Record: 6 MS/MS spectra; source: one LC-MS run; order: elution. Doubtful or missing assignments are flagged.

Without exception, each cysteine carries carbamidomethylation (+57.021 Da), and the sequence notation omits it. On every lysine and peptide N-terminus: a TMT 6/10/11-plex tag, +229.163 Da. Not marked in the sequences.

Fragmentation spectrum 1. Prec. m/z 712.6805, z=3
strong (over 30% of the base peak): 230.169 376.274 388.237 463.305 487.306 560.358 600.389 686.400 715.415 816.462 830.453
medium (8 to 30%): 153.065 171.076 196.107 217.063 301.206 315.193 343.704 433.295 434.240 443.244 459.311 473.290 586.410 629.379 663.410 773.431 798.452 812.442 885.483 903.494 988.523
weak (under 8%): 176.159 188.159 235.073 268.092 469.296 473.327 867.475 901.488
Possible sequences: {"ASVLDTSM[+15.9949]SAGSGS[+79.9663]PSK": "99%"}
Modifications: oxidation on M8 and phosphorylation on S14; Monoisotopic mass: 2135.0223 Da; Error: -1.2 ppm; Explained intensity: 82%; Cleavages seen: 10 of 16
Peaks accounted for:
| m/z | ion |
|---|---|
| 376.274 | y1+ |
| 463.305 | y2+ |
| 560.358 | y3+ |
| 301.206 | b1+ |
| 388.237 | b2+ |
| 487.306 | b3+ |
| 600.389 | b4+ |
| 715.415 | b5+ |
| 816.462 | b6+ |
| 903.494 | b7+ |
| 629.379 | y4-H3PO4+ |
| 315.193 | y4-H3PO4++ |
| 686.400 | y5-H3PO4+ |
| 343.704 | y5-H3PO4++ |
| 773.431 | y6-H3PO4+ |
| 830.453 | y7-H3PO4+ |
| 901.488 | y8-H3PO4+ |
| 988.523 | y9-H3PO4+ |
| 469.296 | b3-H2O+ |
| 798.452 | b6-H2O+ |
| 885.483 | b7-H2O+ |
| 459.311 | a3+ |
| 217.063 | int SM[+15.9949]-H2O |
| 235.073 | int SM[+15.9949] |
| 230.169 | intact tag |

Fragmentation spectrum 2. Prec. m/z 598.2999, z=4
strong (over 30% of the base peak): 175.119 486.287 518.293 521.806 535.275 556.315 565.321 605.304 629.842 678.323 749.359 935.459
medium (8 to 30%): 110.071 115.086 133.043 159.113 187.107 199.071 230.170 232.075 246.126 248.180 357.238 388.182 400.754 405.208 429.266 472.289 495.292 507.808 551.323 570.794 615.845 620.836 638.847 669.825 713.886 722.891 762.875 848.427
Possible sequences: {"KGS[+79.9663]SGNASEVSVACLTER": "90%", "KGSS[+79.9663]GNASEVSVACLTER": "10%"}
Modifications: phosphorylation on S3; Monoisotopic mass: 2389.1714 Da; Error: -0.4 ppm; Explained intensity: 76%; Cleavages seen: 9 of 17
Peaks accounted for (top candidate):
| m/z | ion |
|---|---|
| 175.119 | y1+ |
| 405.208 | y3+ |
| 518.293 | y4+ |
| 678.323 | y5+ |
| 749.359 | y6+ |
| 848.427 | y7+ |
| 935.459 | y8+ |
| 535.275 | b6++ |
| 570.794 | b7++ |
| 388.182 | y3-NH3+ |
| 357.238 | b3-H3PO4++ |
| 400.754 | b4-H3PO4++ |
| 429.266 | b5-H3PO4++ |
| 486.287 | b6-H3PO4++ |
| 521.806 | b7-H3PO4++ |
| 565.321 | b8-H3PO4++ |
| 605.304 | b8-H2O++ |
| 629.842 | b9-H3PO4++ |
| 669.825 | b9-H2O++ |
| 722.891 | b11-H3PO4++ |
| 762.875 | b11-H2O++ |
| 159.113 | int VS-CO |
| 187.107 | int VS |
| 232.075 | int AC |
| 133.043 | immonium C(cam) |
| 230.170 | intact tag |

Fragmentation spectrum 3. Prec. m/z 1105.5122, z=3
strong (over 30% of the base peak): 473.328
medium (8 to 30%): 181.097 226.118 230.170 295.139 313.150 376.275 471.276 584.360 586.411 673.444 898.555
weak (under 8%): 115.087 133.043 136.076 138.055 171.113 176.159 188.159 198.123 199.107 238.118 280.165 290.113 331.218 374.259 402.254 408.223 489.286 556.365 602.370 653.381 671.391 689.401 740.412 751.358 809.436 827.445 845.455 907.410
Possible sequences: {"TASISSS[+79.9663]PSEGTPTVGSYGCT[+79.9663]PQSLPK": "20%", "TASISSS[+79.9663]PSEGT[+79.9663]PTVGSYGCTPQSLPK": "15%", "TASISS[+79.9663]SPSEGTPTVGSYGCT[+79.9663]PQSLPK": "10%", "TASISSS[+79.9663]PSEGTPTVGS[+79.9663]YGCTPQSLPK": "5%", "none of these": "50%"}
Peaks accounted for (top candidate):
| m/z | ion |
|---|---|
| 376.275 | y1+ |
| 473.328 | y2+ |
| 586.411 | y3+ |
| 673.444 | y4+ |
| 898.555 | y6+ |
| 331.218 | b1+ |
| 402.254 | b2+ |
| 489.286 | b3+ |
| 602.370 | b4+ |
| 689.401 | b5+ |
| 471.276 | b3-H2O+ |
| 584.360 | b4-H2O+ |
| 671.391 | b5-H2O+ |
| 845.455 | b7-H3PO4+ |
| 374.259 | a2+ |
| 171.113 | int TP-CO |
| 181.097 | int TP-H2O |
| 198.123 | int PQ-CO |
| 199.107 | int TP |
| 226.118 | int PQ |
| 295.139 | int PQS-H2O |
| 313.150 | int PQS |
| 133.043 | immonium C(cam) |
| 136.076 | immonium Y |
| 230.170 | intact tag |

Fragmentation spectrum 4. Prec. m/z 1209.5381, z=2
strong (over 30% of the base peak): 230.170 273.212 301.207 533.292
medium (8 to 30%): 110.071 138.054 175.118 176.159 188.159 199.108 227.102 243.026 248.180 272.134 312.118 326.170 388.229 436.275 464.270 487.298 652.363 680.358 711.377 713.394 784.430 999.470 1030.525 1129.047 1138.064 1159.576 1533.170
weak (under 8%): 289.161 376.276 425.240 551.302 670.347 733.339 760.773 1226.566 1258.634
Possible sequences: {"AYSFCGT[+79.9663]VEYM[+15.9949]APEVVNR": "50%", "AYS[+79.9663]FCGTVEYM[+15.9949]APEVVNR": "45%"}
Peaks accounted for (top candidate):
| m/z | ion |
|---|---|
| 175.118 | y1+ |
| 289.161 | y2+ |
| 388.229 | y3+ |
| 487.298 | y4+ |
| 713.394 | y6+ |
| 784.430 | y7+ |
| 301.207 | b1+ |
| 464.270 | b2+ |
| 551.302 | b3+ |
| 272.134 | y2-NH3+ |
| 1030.525 | y9-CH4SO+ |
| 1159.576 | y10-CH4SO+ |
| 1258.634 | y11-CH4SO+ |
| 533.292 | b3-H2O+ |
| 680.358 | b4-H2O+ |
| 1226.566 | b9-H3PO4+ |
| 273.212 | a1+ |
| 436.275 | a2+ |
| 199.108 | int PE-CO |
| 227.102 | int PE |
| 326.170 | int PEV |
| 425.240 | int PEVV |
| 230.170 | intact tag |

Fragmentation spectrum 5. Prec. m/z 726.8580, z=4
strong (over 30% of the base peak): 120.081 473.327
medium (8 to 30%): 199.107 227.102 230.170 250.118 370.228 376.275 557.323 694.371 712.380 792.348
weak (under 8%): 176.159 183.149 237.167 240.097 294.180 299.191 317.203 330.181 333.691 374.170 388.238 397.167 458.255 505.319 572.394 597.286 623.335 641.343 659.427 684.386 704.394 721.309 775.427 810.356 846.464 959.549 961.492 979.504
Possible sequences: {"SAPS[+79.9663]SAPST[+79.9663]PLSTDAPEFLSVPK": "45%", "SAPS[+79.9663]SAPS[+79.9663]TPLSTDAPEFLSVPK": "15%", "SAPS[+79.9663]SAPSTPLS[+79.9663]TDAPEFLSVPK": "10%", "SAPS[+79.9663]SAPSTPLST[+79.9663]DAPEFLSVPK": "5%", "none of these": "25%"}
Peaks accounted for (top candidate):
| m/z | ion |
|---|---|
| 376.275 | y1+ |
| 473.327 | y2+ |
| 237.167 | y2++ |
| 572.394 | y3+ |
| 659.427 | y4+ |
| 317.203 | b1+ |
| 388.238 | b2+ |
| 810.356 | b6+ |
| 370.228 | b2-H2O+ |
| 641.343 | b5-H3PO4+ |
| 721.309 | b5-H2O+ |
| 712.380 | b6-H3PO4+ |
| 792.348 | b6-H2O+ |
| 199.107 | int PE-CO |
| 227.102 | int PE |
| 374.170 | int PEF |
| 120.081 | immonium F |
| 230.170 | intact tag |

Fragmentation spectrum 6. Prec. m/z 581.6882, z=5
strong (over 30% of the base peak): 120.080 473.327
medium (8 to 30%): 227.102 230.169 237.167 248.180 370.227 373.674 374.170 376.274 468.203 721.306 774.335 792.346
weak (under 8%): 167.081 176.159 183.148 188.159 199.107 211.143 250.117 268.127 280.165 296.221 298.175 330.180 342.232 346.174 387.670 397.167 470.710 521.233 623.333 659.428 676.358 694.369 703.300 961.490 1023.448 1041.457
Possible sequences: {"S[+79.9663]APSS[+79.9663]APSTPLSTDAPEFLSVPK": "40%", "S[+79.9663]APS[+79.9663]SAPSTPLSTDAPEFLSVPK": "35%", "S[+79.9663]APSSAPST[+79.9663]PLSTDAPEFLSVPK": "5%", "none of these": "20%"}
Peaks accounted for (top candidate):
| m/z | ion |
|---|---|
| 376.274 | y1+ |
| 473.327 | y2+ |
| 237.167 | y2++ |
| 659.428 | y4+ |
| 397.167 | b1+ |
| 468.203 | b2+ |
| 370.227 | b2-H3PO4+ |
| 721.306 | b5-H3PO4+ |
| 792.346 | b6-H3PO4+ |
| 183.148 | int PL-CO |
| 199.107 | int TP |
| 211.143 | int PL |
| 227.102 | int PE |
| 280.165 | int PLS-H2O |
| 298.175 | int PLS |
| 374.170 | int PEF |
| 120.080 | immonium F |
| 230.169 | intact tag |

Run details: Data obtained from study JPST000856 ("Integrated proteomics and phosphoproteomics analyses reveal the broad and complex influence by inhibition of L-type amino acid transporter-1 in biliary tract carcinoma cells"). Organism of origin: Homo sapiens. Protease: trypsin. Run on Q Exactive.